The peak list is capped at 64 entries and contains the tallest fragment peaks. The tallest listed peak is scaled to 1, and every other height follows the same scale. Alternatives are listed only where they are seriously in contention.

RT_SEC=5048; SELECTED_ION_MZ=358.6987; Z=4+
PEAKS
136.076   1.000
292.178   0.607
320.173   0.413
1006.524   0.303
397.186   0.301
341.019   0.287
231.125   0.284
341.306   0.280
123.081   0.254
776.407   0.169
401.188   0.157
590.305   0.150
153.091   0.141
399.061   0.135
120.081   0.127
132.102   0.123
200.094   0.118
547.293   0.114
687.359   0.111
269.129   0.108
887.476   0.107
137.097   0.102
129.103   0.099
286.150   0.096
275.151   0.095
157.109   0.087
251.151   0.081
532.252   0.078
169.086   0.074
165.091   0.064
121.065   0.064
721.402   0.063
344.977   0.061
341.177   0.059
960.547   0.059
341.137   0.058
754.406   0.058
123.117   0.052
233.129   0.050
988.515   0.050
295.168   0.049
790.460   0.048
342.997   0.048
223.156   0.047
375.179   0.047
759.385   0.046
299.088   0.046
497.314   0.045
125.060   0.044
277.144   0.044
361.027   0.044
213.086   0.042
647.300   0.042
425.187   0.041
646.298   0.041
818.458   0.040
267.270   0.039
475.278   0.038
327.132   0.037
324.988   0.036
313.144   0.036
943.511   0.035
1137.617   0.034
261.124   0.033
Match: RYPDNLKHLYL
Est. probability: 0.99
Modifications: none
Mass error: -0.9 ppm
Source protein: Thyroid transcription factor 1-associated protein 26 (CCDC59, Q9P031)
Location: 88-98
Protein's organism: Homo sapiens
Precursor neutral mass: 1430.766 Da
Order taken from the database: R1-Y2, P3-D4, H8-L9
Peak identities: y1 132.10; imm(Y) 136.08; a2 292.18; y2 295.17; b2 320.17; int PDN 327.13; b4 532.25; b5 646.30; b6 759.39; b7 887.48; b8-H2O 1006.52; b9 1137.62

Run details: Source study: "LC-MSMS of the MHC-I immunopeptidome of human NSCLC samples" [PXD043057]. This one is from Homo sapiens. Experimental condition: material: lung tumor tissue; clinical group: non-small cell lung carcinoma; extract: MHC class I immunoprecipitation (W6/32), eluted peptides. The peptides were analyzed without enzymatic digestion. Note that the instrument was orbitrap.